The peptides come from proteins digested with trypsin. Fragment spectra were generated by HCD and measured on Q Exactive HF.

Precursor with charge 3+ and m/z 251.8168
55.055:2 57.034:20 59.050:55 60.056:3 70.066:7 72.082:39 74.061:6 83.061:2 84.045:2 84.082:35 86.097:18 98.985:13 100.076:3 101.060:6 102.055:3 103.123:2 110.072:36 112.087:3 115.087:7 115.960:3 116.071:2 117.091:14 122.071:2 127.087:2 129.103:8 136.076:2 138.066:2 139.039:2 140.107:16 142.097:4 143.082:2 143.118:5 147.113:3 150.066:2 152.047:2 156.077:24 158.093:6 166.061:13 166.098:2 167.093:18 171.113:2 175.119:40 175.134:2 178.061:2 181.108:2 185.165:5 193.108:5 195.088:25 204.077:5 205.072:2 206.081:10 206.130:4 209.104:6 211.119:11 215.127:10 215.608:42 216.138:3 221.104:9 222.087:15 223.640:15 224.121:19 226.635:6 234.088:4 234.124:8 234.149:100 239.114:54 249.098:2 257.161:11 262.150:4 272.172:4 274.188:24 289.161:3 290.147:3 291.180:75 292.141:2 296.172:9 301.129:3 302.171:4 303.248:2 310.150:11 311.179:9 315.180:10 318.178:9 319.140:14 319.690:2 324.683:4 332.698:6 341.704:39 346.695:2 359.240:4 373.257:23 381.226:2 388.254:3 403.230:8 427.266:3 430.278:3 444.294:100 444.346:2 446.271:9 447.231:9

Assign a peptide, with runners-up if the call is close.
ATHAVVR
Chance of being right: 0.99
Alternative assignments: nothing close

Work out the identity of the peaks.
444.294 is y(4), 291.180 is y(5)^2+, 175.119 is y(1), 341.704 is y(6)^2+, 72.082 is immonium V, 110.072 is immonium H, 274.188 is y(2), 373.257 is y(3), 310.150 is b(3), 257.161 is y(2)-17, 158.093 is y(1)-17, 74.061 is immonium T, 332.698 is y(6)-18^2+, 112.087 is immonium R-17, 427.266 is y(4)-17, 292.141 is b(3)-18

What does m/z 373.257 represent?
m/z: 373.257 | Ion: y(3) | Description: the last 3 residues (VVR), charge 1+

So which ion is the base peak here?
The ion y(4) accounts for m/z 444.294: the last 4 residues (AVVR), charge 1+.

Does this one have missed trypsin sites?
Missed cleavages: none.